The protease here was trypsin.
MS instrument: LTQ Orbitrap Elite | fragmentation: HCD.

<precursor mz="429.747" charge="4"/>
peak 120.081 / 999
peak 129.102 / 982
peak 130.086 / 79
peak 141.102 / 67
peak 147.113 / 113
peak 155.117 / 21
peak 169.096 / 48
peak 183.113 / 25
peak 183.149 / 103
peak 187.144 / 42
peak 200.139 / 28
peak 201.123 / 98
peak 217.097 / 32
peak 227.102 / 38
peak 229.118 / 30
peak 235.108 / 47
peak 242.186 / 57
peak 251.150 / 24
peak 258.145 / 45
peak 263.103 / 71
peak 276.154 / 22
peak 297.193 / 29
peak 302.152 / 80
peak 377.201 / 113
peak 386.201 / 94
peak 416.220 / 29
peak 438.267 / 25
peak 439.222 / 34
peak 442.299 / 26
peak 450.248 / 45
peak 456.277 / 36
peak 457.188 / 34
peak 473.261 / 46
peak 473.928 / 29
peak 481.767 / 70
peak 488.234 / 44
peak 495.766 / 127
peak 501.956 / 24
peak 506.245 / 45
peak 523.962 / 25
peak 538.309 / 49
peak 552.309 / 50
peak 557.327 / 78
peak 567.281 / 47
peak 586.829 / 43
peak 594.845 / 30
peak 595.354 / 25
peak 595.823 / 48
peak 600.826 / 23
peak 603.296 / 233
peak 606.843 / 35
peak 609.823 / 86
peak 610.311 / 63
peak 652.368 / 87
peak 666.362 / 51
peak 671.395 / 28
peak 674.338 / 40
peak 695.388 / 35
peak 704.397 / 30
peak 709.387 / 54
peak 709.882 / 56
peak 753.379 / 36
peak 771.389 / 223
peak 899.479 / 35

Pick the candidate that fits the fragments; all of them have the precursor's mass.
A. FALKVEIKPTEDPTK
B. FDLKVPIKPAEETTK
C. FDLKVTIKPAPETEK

FDLKVTIKPAPETEK, option C.

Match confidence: confident, 99%
Fragment ions:
- 147.11: y1 +K
- 276.15: y2 +E
- 377.20: y3 +T
- 506.25: y4 +E
- 603.30: y5 +P
- 302.15: y5(2+)
- 674.34: y6 +A
- 771.39: y7 +P
- 386.20: y7(2+)
- 899.48: y8 +K
- 450.25: y8(2+)
- 606.84: y11(2+) +VTI
- 263.10: b2 +FD
- 704.40: b6
- 557.33: b10(2+)
- 523.96: b14(3+)
- 129.10: y1-H2O
- 130.09: y1-NH3
- 258.15: y2-H2O
- 488.23: y4-H2O
- 753.38: y7-H2O
- 235.11: a2
- 141.10: internal PA-CO
- 169.10: internal PA
- 183.11: internal VT-H2O
- 201.12: internal VT
- 227.10: internal PE
- 229.12: internal DL
- 242.19: internal LK
- 297.19: internal KPA
- 442.30: internal LKVT
- 120.08: F immonium